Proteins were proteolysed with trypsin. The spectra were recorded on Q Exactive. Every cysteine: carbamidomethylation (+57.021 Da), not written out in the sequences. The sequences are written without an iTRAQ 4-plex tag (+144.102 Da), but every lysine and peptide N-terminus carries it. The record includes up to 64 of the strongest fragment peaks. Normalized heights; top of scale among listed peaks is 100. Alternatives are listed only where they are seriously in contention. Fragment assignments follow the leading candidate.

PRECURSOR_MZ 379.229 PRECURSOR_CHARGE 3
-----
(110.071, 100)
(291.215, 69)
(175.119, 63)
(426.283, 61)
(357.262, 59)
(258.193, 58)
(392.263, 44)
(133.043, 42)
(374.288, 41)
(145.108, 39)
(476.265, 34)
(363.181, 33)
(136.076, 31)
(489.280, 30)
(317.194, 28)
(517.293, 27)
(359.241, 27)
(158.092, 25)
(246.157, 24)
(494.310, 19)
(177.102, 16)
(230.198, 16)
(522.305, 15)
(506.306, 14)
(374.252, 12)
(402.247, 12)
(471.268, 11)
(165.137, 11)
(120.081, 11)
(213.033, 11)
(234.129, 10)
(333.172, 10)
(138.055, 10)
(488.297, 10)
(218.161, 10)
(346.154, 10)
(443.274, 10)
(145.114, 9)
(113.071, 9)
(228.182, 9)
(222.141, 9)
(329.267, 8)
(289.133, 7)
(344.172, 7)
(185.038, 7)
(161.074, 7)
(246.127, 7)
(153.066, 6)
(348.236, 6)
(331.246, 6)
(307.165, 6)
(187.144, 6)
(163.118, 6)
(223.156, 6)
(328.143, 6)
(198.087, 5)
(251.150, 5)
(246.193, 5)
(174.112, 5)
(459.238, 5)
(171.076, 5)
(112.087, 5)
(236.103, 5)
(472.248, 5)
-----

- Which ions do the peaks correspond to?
  y1 = 291.215 | y2 = 392.263 | y3 = 506.306 | b1 = 258.193 | b2 = 357.262 | b3 = 517.293 | y2-H2O = 374.252 | y3-H2O = 488.297 | y3-NH3 = 489.280 | a1 = 230.198 | a2 = 329.267 | imm C(cam) = 133.043 | intact tag = 145.108

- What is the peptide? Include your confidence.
  LVCLNTK 98%

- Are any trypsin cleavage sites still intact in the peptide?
  The peptide contains none.

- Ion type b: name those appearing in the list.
  b1, b2 and b3.

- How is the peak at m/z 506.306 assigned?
  The identity of the m/z 506.306 peak is y3: the last 3 residues (NTK), charge 1+.

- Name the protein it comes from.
  Prostaglandin G/H synthase 1 (Ptgs1, P22437), residues 569 to 575.